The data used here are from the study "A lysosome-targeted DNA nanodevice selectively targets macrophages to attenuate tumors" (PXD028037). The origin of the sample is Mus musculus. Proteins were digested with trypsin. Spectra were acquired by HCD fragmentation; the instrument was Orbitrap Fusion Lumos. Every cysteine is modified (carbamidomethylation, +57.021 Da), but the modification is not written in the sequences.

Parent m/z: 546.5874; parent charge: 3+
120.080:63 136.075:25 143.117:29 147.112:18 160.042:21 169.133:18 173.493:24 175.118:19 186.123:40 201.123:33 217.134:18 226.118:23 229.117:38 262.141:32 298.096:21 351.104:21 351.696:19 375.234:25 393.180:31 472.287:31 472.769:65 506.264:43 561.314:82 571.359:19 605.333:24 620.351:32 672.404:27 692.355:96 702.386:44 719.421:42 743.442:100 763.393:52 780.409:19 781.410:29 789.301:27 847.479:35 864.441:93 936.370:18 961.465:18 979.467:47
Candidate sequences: {"NVCHYDFPVLMDK": "99%"}
Monoisotopic mass: 1636.7378 Da
Share of listed intensity explained: 26%
Measured neutral mass: 1636.740 Da
Annotated peaks:
- immonium F, 120.080
- immonium Y, 136.075
- y1, 147.112
- a2, 186.123
- y2, 262.141
- y6(2+), 351.696
- y3, 393.180
- y4, 506.264
- y5, 605.333
- y6, 702.386
- b6, 789.301
- b7, 936.370
Probably co-isolated: LDTAMWLSR/2 at m/z 546.78, with y1 175.118, b2 229.117, y3 375.234, y4 561.314, y5 692.355, y6 763.393, y7 864.441, y8 979.467